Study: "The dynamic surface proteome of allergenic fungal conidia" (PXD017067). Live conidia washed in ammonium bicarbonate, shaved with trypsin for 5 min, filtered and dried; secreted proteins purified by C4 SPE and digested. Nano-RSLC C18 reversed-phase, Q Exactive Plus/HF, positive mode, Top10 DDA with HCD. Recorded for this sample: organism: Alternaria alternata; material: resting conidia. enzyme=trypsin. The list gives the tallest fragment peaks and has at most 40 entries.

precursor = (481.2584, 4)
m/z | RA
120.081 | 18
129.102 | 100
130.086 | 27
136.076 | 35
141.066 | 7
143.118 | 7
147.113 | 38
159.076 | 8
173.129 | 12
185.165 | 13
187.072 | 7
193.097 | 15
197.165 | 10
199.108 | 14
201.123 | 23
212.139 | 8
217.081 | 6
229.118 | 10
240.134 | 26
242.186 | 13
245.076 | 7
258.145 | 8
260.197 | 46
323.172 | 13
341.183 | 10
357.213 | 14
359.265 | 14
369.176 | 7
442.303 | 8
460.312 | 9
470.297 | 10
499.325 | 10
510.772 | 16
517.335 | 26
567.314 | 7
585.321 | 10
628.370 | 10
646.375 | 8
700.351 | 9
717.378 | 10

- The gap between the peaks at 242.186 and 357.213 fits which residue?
  The gap amounts to 115.027; the matching residue is aspartate (D) at residue mass 115.027.

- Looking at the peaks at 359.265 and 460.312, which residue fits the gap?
  The residue matching the gap of 101.047 is threonine (T), residue mass 101.048.

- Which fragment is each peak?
  147.113 (y1 +K), 260.197 (y2 +I), 359.265 (y3 +V), 460.312 (y4 +T), 517.335 (y5 +G), 646.375 (y6 +E), 242.186 (b2 +KL), 357.213 (b3 +D), 470.297 (b4 +I), 585.321 (b5 +D), 700.351 (b6 +D), 129.102 (y1-H2O), 130.086 (y1-NH3), 442.303 (y4-H2O), 499.325 (y5-H2O), 628.370 (y6-H2O), 567.314 (b5-H2O), 141.066 (int. GT-H2O), 159.076 (int. GT), 173.129 (int. TV-CO), 187.072 (int. EG), 201.123 (int. TV), 217.081 (int. DE-CO), 229.118 (int. LD), 240.134 (int. GTV-H2O), 245.076 (int. DE), 258.145 (int. GTV), 136.076 (Imm-Y)

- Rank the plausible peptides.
  #1 KLDIDDKGYLDEGTVIK | 0.99

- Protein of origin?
  Fimbrin (AA0117_g4991, A0A4Q4NKE8, Alternaria alternata), residues 27 to 43 (not unique: other genes encoding it, 1).

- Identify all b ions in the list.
  b2, b3, b4, b5 and b6.

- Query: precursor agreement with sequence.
  Theoretical m/z 481.2584; mass error 0.0 ppm.

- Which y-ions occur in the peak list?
  y1, y2, y3, y4, y5 and y6.